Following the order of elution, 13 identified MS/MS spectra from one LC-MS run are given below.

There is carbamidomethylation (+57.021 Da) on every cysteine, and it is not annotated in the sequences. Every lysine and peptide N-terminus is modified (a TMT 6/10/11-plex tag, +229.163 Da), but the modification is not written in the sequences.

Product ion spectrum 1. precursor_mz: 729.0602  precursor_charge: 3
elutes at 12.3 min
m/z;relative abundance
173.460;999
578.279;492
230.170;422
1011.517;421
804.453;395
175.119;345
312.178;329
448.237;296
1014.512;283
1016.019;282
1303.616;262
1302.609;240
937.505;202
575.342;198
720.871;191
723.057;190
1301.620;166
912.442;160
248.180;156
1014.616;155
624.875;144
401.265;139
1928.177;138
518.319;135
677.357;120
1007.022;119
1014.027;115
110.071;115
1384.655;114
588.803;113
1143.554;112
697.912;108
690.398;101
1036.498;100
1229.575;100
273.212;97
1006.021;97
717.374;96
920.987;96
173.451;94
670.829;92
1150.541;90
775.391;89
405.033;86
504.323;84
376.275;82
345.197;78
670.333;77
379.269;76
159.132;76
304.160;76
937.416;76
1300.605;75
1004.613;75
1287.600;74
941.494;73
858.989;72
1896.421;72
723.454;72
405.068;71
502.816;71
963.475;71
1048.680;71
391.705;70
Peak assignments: y1 = 175.12; y2 = 312.18; y4 = 578.28; y8 = 1036.50; y9 = 1150.54; y10 = 1287.60; y11 = 1384.66; y13++ = 920.99; b1 = 345.20; b3++ = 401.27; b5++ = 518.32; b6++ = 575.34; b7++ = 624.88; b8++ = 690.40; b10++ = 804.45; b12++ = 937.51; prec-H2O+++ = 723.06; immonium H = 110.07; whole tag = 230.17
First choice: DVKPHNVMIDHEHR 0.99
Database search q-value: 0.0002

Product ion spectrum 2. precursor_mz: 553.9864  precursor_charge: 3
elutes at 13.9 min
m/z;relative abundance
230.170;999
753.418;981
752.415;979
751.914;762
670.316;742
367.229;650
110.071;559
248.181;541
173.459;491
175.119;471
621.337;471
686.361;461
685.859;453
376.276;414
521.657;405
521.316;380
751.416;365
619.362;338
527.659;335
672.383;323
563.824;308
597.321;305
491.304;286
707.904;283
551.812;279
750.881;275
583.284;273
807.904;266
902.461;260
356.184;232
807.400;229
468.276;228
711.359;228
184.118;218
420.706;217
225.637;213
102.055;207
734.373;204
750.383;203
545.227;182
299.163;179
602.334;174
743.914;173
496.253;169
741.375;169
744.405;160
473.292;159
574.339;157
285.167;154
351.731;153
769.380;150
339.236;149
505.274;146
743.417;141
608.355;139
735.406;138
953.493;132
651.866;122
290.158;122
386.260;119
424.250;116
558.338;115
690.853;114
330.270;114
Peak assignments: y1 = 175.12; y5 = 558.34; y9++ = 651.87; b5++ = 551.81; b6++ = 608.36; b7++ = 672.38; b8++ = 707.90; b9++ = 743.42; immonium E = 102.06; whole tag = 230.17; b9++ 13C = 743.91
First choice: QKEEELQAAR 0.90
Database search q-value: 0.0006
Apparently also in the isolation window: HTENEEDKVSSSSFR (4+, m/z 553.28): b2 = 468.28; y4 = 496.25; y5 = 583.28; b3 = 597.32; y6 = 670.32

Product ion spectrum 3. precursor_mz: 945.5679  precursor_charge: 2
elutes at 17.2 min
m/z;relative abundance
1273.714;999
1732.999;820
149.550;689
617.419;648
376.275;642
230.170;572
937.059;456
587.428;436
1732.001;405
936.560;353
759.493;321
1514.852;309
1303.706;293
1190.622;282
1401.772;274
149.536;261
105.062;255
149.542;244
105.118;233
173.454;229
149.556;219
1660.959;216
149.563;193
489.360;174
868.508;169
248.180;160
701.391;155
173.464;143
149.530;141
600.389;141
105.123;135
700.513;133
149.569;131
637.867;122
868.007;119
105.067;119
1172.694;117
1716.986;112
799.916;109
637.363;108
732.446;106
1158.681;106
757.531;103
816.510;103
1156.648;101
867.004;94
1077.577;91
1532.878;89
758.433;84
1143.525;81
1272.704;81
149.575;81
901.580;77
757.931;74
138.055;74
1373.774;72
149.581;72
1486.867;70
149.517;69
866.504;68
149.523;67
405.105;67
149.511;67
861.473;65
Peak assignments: y1 = 376.28; y2 = 489.36; y3 = 617.42; y4 = 732.45; y9 = 1190.62; y10 = 1303.71; b1 = 587.43; b2 = 700.51; b3 = 757.53; b5 = 901.58; b7 = 1158.68; b8 = 1273.71; b8++ = 637.36; b9 = 1401.77; b9++ = 701.39; b10 = 1514.85; b10++ = 757.93; y3-NH3 = 600.39; a9 = 1373.77; a10 = 1486.87; prec-H2O++ = 936.56; prec-NH3++ = 937.06; whole tag = 230.17; b8++ 13C = 637.87; b10++ 13C = 758.43
First choice: KLGGSQEDQIK 0.99
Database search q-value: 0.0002

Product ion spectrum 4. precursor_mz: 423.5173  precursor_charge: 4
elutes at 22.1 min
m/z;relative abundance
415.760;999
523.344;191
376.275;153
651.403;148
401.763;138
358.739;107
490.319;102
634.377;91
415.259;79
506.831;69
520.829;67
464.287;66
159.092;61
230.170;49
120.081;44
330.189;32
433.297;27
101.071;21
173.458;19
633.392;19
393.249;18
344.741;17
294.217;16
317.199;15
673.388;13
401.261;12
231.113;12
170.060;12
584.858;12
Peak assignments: y1 = 376.28; y2 = 523.34; y3 = 651.40; b1++ = 294.22; b2++ = 358.74; b3++ = 415.76; b4++ = 464.29; b5++ = 520.83; b6++ = 584.86; y3-H2O = 633.39; y3-NH3 = 634.38; immonium Q = 101.07; immonium F = 120.08; whole tag = 230.17
First choice: KENPLQFK 0.99
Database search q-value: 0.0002

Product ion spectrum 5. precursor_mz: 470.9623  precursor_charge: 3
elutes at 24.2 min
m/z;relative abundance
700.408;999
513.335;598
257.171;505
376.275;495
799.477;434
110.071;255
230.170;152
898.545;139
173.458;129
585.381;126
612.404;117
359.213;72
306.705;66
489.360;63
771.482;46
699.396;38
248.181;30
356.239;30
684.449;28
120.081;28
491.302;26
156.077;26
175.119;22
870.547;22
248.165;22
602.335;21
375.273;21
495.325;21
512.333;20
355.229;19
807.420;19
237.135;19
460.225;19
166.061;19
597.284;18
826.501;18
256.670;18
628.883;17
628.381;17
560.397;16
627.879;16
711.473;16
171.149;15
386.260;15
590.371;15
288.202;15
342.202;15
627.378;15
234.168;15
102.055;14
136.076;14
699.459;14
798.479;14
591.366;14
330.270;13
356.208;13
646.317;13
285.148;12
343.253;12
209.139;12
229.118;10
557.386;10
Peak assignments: y1 = 376.28; y2 = 513.34; y2++ = 257.17; y3 = 612.40; y3++ = 306.71; y4 = 711.47; y4++ = 356.24; y5 = 826.50; b1 = 359.21; b3 = 585.38; b4 = 700.41; b5 = 799.48; b6 = 898.55; y2-H2O = 495.33; a3 = 557.39; a5 = 771.48; a6 = 870.55; int(VH-CO) = 209.14; int(LD) = 229.12; int(VH) = 237.14; int(LLD) = 342.20; immonium E = 102.06; immonium H = 110.07; whole tag = 230.17
First choice: ELLDVVHK 0.99
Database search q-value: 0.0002

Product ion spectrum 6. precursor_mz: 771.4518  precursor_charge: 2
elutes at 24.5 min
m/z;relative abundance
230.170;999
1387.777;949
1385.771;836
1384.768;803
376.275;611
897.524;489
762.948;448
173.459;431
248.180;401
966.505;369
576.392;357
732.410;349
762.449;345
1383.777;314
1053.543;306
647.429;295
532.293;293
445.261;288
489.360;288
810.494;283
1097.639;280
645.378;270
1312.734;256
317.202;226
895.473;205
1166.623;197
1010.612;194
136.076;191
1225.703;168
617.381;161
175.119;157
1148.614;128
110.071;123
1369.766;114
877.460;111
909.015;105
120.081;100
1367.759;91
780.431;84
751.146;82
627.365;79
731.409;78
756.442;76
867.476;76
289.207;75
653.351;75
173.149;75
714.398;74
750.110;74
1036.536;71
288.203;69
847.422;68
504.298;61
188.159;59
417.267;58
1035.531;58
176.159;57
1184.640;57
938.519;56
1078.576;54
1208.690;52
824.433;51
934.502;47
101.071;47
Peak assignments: y1 = 376.28; y2 = 489.36; y3 = 576.39; y4 = 647.43; y5 = 810.49; y6 = 897.52; y7 = 1010.61; y8 = 1097.64; y9 = 1225.70; b1 = 317.20; b2 = 445.26; b3 = 532.29; b4 = 645.38; b5 = 732.41; b6 = 895.47; b7 = 966.51; b8 = 1053.54; b9 = 1166.62; b4-H2O = 627.37; b5-H2O = 714.40; b6-H2O = 877.46; b8-H2O = 1035.53; b9-H2O = 1148.61; a1 = 289.21; a2 = 417.27; a3 = 504.30; a4 = 617.38; a6 = 867.48; a7 = 938.52; prec-H2O++ = 762.45; immonium Q = 101.07; immonium Y = 136.08; whole tag = 230.17; prec-H2O++ 13C = 762.95; b8-H2O 13C = 1036.54
First choice: SQSLSYASLK 0.99
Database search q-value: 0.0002

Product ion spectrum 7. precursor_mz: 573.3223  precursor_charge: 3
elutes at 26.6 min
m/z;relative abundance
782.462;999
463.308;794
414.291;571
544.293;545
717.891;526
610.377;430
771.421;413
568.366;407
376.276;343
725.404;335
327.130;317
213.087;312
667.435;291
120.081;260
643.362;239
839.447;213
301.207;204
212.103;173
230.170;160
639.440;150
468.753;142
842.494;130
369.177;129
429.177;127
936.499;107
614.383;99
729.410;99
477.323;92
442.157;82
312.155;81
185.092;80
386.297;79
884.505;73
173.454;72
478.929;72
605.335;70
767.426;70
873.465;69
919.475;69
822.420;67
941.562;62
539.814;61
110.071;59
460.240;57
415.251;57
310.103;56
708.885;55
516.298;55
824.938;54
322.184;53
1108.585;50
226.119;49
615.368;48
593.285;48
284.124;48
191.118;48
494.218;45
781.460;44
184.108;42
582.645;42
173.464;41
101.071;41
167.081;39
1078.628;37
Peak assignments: y1 = 376.28; y2 = 463.31; y3 = 610.38; y4 = 725.40; y5 = 839.45; y6 = 936.50; y6++ = 468.75; b1 = 301.21; b2 = 414.29; b4 = 568.37; b5 = 667.44; b6 = 782.46; b9 = 1108.59; y5-NH3 = 822.42; y6-NH3 = 919.48; y6-NH3++ = 460.24; a2 = 386.30; a5 = 639.44; int(PN-CO) = 184.11; int(DP-CO) = 185.09; int(PN) = 212.10; int(DP) = 213.09; int(VDP) = 312.16; int(DPN) = 327.13; int(PGVD) = 369.18; int(DPND) = 442.16; immonium F = 120.08; whole tag = 230.17
First choice: ALPGVDPNDFSK 0.99
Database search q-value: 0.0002

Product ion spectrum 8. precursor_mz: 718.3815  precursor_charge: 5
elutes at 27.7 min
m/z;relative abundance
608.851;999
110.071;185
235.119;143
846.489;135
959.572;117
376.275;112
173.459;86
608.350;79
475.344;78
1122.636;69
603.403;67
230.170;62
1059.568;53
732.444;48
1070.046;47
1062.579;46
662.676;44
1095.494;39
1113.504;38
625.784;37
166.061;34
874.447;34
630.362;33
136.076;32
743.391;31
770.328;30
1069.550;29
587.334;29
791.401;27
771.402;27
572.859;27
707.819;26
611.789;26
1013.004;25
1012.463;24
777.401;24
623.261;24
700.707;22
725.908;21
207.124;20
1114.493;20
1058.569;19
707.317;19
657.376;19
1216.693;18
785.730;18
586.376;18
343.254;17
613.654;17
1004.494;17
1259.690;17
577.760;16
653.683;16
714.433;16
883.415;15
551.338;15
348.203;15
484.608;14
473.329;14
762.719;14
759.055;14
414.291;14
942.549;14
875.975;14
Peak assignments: y1 = 376.28; y2 = 475.34; y3 = 603.40; y4 = 732.44; y5 = 846.49; y6 = 959.57; y7 = 1122.64; y8 = 1259.69; y14++ = 1013.00; y15++ = 1069.55; y16+++ = 759.06; y17+++ = 791.40; b1 = 343.25; b2 = 414.29; b4 = 630.36; b6++ = 551.34; b7 = 1216.69; b7++ = 608.85; b8++ = 657.38; b9++ = 725.91; b12+++ = 613.65; b13+++ = 662.68; b15+++ = 743.39; y3-NH3 = 586.38; y4-H2O = 714.43; y6-NH3 = 942.55; y14-NH3++ = 1004.49; int(PH-CO) = 207.12; int(PH) = 235.12; int(PHL) = 348.20; int(DKN) = 587.33; int(PHLCD) = 623.26; int(PHLCDF) = 770.33; immonium H = 110.07; immonium Y = 136.08; whole tag = 230.17; y15++ 13C = 1070.05
First choice: LATDKNDPHLCDFIETHYLNEQVK 0.99
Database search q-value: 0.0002

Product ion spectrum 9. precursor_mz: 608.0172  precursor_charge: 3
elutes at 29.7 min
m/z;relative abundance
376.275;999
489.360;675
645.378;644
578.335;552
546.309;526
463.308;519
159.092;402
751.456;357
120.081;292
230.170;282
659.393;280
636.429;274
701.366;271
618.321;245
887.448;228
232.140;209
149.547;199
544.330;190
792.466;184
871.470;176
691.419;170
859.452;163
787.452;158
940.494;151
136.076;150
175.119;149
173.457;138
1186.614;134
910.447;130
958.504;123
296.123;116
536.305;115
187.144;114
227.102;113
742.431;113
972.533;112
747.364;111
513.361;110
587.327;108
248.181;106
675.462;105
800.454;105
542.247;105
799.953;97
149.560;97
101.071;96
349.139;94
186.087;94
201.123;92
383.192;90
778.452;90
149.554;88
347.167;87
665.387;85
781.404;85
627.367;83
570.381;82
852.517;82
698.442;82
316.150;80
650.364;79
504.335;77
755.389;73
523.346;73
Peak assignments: y1 = 376.28; y2 = 489.36; y3 = 636.43; y4 = 751.46; b3 = 544.33; b4 = 645.38; b5 = 742.43; b6 = 871.47; b7 = 958.50; b9 = 1186.61; b4-H2O = 627.37; b7-H2O = 940.49; int(SLD) = 316.15; int(PESLD) = 542.25; immonium Q = 101.07; immonium F = 120.08; whole tag = 230.17
First choice: VSQTPESLDFLK 0.99
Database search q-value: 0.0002
Apparently also in the isolation window: LGIGQSQEMNTLFR (3+, m/z 608.33): y1 = 175.12; b3 = 513.36; b4 = 570.38; y5 = 650.36; b5 = 698.44; y6 = 781.40; y7 = 910.45

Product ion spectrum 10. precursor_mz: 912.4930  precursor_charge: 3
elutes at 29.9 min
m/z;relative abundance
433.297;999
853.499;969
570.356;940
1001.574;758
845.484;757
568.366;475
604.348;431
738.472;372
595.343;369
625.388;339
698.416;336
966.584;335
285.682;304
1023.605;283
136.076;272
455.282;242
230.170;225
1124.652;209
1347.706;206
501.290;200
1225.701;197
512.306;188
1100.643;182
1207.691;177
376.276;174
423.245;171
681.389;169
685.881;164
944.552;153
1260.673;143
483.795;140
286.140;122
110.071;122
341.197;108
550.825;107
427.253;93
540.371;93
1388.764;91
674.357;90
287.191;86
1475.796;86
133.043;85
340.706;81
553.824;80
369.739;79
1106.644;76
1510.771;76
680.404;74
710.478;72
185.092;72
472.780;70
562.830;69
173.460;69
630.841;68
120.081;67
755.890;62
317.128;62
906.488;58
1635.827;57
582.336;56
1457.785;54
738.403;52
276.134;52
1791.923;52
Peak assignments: y1 = 376.28; y2 = 433.30; y3 = 570.36; y3++ = 285.68; y4 = 698.42; y5 = 845.48; y5++ = 423.25; y6 = 944.55; y6++ = 472.78; y7 = 1001.57; y7++ = 501.29; y8 = 1100.64; y8++ = 550.83; y9 = 1260.67; y9++ = 630.84; y10 = 1347.71; y10++ = 674.36; y11 = 1510.77; y11++ = 755.89; b1 = 287.19; b3 = 455.28; b4 = 568.37; b5 = 625.39; b6 = 738.47; b7 = 853.50; b8 = 966.58; b9 = 1023.61; b10 = 1124.65; b11 = 1225.70; b12 = 1388.76; b13 = 1475.80; b14 = 1635.83; b16 = 1791.92; y4-H2O = 680.40; y4-NH3 = 681.39; y4-NH3++ = 341.20; b10-H2O = 1106.64; b11-H2O = 1207.69; b13-H2O = 1457.79; a4 = 540.37; a6 = 710.48; prec-H2O+++ = 906.49; int(FQ) = 276.13; int(GID) = 286.14; int(CVG) = 317.13; immonium H = 110.07; immonium F = 120.08; immonium C(cam) = 133.04; immonium Y = 136.08; whole tag = 230.17
First choice: GPAIGIDLGTTYSCVGVFQHGK 0.99
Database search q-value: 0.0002

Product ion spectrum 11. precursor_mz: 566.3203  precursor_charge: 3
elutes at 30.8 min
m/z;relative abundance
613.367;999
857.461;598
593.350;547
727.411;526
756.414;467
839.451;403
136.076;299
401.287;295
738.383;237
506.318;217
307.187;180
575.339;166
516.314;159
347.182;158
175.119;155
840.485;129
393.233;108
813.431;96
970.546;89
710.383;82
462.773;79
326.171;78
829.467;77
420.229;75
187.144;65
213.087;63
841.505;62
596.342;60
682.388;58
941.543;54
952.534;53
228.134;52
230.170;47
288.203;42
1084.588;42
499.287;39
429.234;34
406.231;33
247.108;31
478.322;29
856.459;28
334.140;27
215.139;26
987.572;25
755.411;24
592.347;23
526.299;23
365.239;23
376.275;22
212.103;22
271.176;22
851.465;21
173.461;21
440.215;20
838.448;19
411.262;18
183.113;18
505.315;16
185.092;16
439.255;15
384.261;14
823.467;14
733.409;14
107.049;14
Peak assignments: y1 = 175.12; y2 = 288.20; y3 = 401.29; y4 = 516.31; y5 = 613.37; y5++ = 307.19; y6 = 727.41; y8 = 941.54; b1 = 393.23; b2 = 506.32; b3 = 593.35; b4 = 756.41; b5 = 857.46; b6 = 970.55; b7 = 1084.59; y2-NH3 = 271.18; y3-NH3 = 384.26; y4-NH3 = 499.29; y5-NH3 = 596.34; y6-NH3 = 710.38; y7-NH3 = 823.47; b3-H2O = 575.34; b5-H2O = 839.45; b6-H2O = 952.53; a1 = 365.24; a2 = 478.32; a5 = 829.47; int(PD-CO) = 185.09; int(TL-CO) = 187.14; int(NP) = 212.10; int(PD) = 213.09; int(TL) = 215.14; int(LN) = 228.13; int(PDL) = 326.17; int(PDLI) = 439.26; int(LNPD) = 440.22; immonium Y = 136.08; whole tag = 230.17
First choice: YLSYTLNPDLIR 0.99
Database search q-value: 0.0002

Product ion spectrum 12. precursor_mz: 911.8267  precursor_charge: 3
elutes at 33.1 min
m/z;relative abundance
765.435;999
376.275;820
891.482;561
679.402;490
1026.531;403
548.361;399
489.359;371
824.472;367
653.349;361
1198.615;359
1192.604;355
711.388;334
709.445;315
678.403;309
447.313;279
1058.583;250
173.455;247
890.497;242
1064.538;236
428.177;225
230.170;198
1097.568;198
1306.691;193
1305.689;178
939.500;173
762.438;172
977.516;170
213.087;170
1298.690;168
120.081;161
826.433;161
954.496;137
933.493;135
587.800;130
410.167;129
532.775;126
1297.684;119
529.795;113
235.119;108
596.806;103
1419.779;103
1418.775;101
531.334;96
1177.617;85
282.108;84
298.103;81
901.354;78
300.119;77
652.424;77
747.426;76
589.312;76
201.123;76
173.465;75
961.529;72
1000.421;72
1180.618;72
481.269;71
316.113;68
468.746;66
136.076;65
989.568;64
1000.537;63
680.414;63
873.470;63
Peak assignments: y1 = 376.28; y4 = 711.39; y5 = 824.47; y6 = 961.53; y6++ = 481.27; y7 = 1058.58; y7++ = 529.80; b6 = 933.49; b7 = 1064.54; b8 = 1177.62; b7-CH4SO = 1000.54; prec-CH4SO+++ = 890.50; immonium Y = 136.08; whole tag = 230.17
First choice: LM(+15.99)NESLMLVTALNPHIGYDK 0.90
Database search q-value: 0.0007

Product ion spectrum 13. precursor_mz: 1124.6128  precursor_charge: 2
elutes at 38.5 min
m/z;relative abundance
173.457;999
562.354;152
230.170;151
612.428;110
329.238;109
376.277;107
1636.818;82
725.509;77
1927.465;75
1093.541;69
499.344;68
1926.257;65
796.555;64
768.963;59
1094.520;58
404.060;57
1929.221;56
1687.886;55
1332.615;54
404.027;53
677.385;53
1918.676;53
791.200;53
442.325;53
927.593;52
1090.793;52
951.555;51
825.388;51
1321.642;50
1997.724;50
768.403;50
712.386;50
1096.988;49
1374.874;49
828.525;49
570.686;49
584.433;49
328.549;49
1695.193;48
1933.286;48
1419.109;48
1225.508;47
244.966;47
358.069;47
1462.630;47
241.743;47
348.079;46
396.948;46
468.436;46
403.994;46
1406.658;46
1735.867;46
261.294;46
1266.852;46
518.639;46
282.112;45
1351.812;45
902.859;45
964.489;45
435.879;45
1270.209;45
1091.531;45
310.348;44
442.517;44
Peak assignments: y1 = 376.28; y2 = 562.35; y3 = 677.39; y6 = 964.49; y7 = 1093.54; y9 = 1321.64; y12 = 1636.82; b1 = 329.24; b2 = 442.33; b3 = 499.34; b4 = 612.43; b5 = 725.51; b6 = 796.56; b7 = 927.59; a4 = 584.43; whole tag = 230.17
First choice: VLGILAMIDEGETDWK 0.90
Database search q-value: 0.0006

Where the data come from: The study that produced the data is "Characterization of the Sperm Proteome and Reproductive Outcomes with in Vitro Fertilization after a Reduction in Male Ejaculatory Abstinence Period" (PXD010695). Organism of origin: Homo sapiens. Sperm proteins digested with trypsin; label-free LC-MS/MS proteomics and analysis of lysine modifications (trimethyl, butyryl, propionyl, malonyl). Sample details: material: sperm from semen; clinical group: normal. The proteins underwent trypsin digestion. The spectra come from Orbitrap Fusion, and fragmentation was by HCD.